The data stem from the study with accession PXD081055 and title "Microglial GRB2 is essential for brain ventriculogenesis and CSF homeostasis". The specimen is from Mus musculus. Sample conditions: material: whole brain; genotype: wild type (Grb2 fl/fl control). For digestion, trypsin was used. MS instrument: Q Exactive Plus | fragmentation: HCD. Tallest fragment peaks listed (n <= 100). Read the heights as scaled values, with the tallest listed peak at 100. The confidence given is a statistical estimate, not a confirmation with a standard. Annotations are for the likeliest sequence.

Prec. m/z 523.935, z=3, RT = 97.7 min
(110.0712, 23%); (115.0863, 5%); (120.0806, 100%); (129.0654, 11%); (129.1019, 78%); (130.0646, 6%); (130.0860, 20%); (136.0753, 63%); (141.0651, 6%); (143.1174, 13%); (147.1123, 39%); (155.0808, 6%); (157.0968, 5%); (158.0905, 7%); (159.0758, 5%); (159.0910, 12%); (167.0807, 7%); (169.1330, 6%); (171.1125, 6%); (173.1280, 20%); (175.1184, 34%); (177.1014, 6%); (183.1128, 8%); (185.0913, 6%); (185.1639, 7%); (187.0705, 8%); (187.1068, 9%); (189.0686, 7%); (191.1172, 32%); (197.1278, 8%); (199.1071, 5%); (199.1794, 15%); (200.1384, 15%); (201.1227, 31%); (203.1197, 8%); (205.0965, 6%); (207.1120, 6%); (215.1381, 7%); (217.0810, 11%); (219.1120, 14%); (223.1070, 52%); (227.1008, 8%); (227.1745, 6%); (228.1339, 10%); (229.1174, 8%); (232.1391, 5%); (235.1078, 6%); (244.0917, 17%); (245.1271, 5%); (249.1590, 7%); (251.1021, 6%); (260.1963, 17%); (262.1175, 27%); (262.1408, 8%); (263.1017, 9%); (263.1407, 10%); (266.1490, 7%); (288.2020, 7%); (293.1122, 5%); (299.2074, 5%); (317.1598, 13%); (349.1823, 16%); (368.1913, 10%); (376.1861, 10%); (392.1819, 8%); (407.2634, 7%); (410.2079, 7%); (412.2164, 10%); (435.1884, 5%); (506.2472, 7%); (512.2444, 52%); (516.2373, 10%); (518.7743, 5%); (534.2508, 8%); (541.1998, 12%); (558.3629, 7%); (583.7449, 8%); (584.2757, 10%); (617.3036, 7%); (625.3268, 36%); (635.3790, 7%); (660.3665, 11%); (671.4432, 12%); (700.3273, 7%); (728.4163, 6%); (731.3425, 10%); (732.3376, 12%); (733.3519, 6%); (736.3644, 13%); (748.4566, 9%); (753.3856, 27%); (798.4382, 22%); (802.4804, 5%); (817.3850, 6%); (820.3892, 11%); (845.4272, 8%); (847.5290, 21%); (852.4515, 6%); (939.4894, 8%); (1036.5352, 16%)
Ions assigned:
* 120.0806 = immonium F
* 136.0753 = immonium Y
* 158.0905 = y1-NH3+
* 175.1184 = y1+
* 191.1172 = a2+
* 219.1120 = b2+
* 245.1271 = y2-NH3+
* 349.1823 = y3+
* 368.1913 = y6-H2O++
* 412.2164 = int. PSVQ
* 435.1884 = b4+
* 512.2444 = y4+
* 516.2373 = b5-H2O+
* 518.7743 = y9++
* 534.2508 = b5+
* 617.3036 = y11-NH3++
* 625.3268 = y5+
* 700.3273 = b7-H2O+
* 736.3644 = y6-NH3+
* 753.3856 = y6+
* 852.4515 = y7+
* 939.4894 = y8+
* 1036.5352 = y9+
Proposed peptide: AFTDVPSVQIYSSR, 99%
Molecular formula: C70H108N18O23
Calculated monoisotopic mass: 1568.7835 Da
Explained intensity: 36%
Species: Mus musculus